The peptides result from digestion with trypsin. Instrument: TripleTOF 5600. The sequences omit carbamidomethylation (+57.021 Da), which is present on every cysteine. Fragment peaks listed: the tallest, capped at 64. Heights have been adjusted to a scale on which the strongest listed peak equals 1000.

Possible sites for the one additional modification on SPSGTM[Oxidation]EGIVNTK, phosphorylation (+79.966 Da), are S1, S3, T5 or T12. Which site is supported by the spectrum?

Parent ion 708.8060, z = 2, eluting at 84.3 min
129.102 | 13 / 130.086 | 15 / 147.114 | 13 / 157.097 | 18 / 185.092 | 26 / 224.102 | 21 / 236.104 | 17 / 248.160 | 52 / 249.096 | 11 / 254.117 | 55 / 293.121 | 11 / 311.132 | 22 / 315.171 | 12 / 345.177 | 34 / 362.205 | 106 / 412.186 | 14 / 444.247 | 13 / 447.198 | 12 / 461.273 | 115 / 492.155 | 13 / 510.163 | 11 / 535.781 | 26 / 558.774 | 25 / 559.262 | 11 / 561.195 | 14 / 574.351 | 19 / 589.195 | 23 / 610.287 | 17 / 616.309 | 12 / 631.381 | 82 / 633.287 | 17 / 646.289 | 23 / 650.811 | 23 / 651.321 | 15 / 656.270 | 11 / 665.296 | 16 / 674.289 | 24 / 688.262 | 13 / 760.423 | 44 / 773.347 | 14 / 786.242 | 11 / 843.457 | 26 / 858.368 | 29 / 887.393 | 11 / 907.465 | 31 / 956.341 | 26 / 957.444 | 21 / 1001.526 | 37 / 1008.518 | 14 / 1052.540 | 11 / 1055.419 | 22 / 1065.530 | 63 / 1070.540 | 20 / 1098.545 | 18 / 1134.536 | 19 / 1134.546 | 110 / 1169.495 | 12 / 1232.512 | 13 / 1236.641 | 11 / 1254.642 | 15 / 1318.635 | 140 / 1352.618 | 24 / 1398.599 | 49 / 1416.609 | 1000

Supporting ion data: b2 at 185.092, y12(2+) at 665.296 and y11 at 1232.512. Fit: S3, not S1. y9 at 1008.518 and y10 at 1065.530: consistent with S3, not with T5. S3, not T12, is consistent with y3 at 362.205, y4 at 461.273 and y6 at 631.381. S3 is the site: SPS[Phospho]GTM[Oxidation]EGIVNTK.

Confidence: secure, 99%
Fragment annotation: 129.102 (y1-H2O); 130.086 (y1-NH3); 147.114 (y1); 157.097 (a2); 185.092 (b2); 248.160 (y2); 254.117 (b3-H3PO4); 311.132 (b4-H3PO4); 345.177 (y3-NH3); 362.205 (y3); 412.186 (b5-H3PO4); 444.247 (y4-NH3); 461.273 (y4); 492.155 (b5-H2O); 510.163 (b5); 574.351 (y5); 616.309 (y12-H3PO4(2+)); 631.381 (y6); 665.296 (y12(2+)); 688.262 (b7-H3PO4); 760.423 (y7); 786.242 (b7); 843.457 (y8-CH4SO); 858.368 (b9-H3PO4); 907.465 (y8); 956.341 (b9); 957.444 (b10-H3PO4); 1001.526 (y10-CH4SO); 1008.518 (y9); 1055.419 (b10); 1065.530 (y10); 1134.546 (y11-H3PO4); 1232.512 (y11); 1416.609 (precursor)